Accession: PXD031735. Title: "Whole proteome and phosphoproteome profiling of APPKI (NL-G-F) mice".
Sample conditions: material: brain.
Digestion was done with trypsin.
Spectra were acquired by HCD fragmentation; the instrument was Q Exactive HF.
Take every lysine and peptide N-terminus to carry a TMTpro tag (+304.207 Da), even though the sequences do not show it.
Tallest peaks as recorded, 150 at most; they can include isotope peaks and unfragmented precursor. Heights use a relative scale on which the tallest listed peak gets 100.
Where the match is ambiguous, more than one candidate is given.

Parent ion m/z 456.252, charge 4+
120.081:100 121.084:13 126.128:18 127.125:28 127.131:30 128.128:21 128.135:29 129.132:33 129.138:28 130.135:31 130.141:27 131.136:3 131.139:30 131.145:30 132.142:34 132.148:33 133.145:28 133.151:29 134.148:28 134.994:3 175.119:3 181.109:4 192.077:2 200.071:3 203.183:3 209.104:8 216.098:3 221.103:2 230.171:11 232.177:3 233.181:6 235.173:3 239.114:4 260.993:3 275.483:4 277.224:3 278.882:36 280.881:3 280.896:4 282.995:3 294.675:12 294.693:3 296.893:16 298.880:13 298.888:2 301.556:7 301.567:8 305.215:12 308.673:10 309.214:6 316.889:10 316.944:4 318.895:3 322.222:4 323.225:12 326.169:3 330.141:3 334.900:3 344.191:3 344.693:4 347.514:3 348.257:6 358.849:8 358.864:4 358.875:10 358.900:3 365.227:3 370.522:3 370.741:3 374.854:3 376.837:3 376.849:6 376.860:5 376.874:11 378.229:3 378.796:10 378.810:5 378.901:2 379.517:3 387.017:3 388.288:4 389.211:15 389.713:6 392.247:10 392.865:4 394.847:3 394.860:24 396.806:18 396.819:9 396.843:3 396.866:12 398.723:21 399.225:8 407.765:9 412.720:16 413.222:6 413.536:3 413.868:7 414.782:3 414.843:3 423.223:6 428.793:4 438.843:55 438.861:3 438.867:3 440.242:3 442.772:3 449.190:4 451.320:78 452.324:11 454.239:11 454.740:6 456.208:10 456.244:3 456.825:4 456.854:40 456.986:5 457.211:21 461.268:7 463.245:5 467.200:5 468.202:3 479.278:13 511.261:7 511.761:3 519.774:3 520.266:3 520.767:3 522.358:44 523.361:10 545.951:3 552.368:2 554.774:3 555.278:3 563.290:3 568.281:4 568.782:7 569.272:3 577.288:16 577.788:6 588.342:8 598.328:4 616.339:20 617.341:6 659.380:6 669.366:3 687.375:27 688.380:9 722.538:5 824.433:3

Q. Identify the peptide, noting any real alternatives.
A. SSHAHTNNFAK
Reliability: confident, 99%

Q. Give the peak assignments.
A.
| m/z | ion |
|---|---|
| 120.08 | immonium F |
| 451.32 | y1 |
| 522.36 | y2 |
| 132.14 | tag reporter |
| 132.15 | tag reporter |
| 129.13 | tag reporter |
| 130.14 | tag reporter |
| 131.14 | tag reporter |
| 127.13 | tag reporter |
| 131.15 | tag reporter |
| 128.14 | tag reporter |
| 133.15 | tag reporter |
| 127.13 | tag reporter |
| 134.15 | tag reporter |
| 129.14 | tag reporter |
| 133.15 | tag reporter |
| 130.14 | tag reporter |
| 687.38 | b4 |
| 128.13 | tag reporter |
| 616.34 | b3 |
| 126.13 | tag reporter |
| 412.72 | b5^2+ |
| 577.29 | b8^2+ |
| 121.08 | immonium F isotope |
| 479.28 | b2 |
| 305.22 | cleaved tag |
| 454.24 | b6-H2O^2+ |
| 452.32 | y1 isotope |
| 308.67 | b3^2+ |
| 523.36 | y2 isotope |
| 392.25 | b1 |
| 688.38 | b4 isotope |
| 209.10 | int. HA |
| 588.34 | a3 |
| 511.26 | b7-H2O^2+ |
| 461.27 | b2-H2O |
| 577.79 | b8^2+ isotope |
| 617.34 | b3 isotope |
| 454.74 | b6-H2O^2+ isotope |
| 413.22 | b5^2+ isotope |
| 659.38 | a4 |
| 467.20 | int. HTNN |
| 463.25 | b6^2+ |
| 181.11 | int. HA-CO |
| 239.11 | int. HT |
| 568.28 | b8-H2O^2+ |
| 275.48 | b5^3+ |
| 598.33 | b3-H2O |
| 511.76 | b7-H2O^2+ isotope |
| 344.19 | b4^2+ |
| 216.10 | int. TN |
| 330.14 | int. TNN |
| 520.27 | b7^2+ |
| 824.43 | b5 |
| 468.20 | int. HTNN isotope |
| 669.37 | b4-H2O |
| 520.77 | b7^2+ isotope |
| 131.14 | tag reporter |
| 221.10 | int. HT-H2O |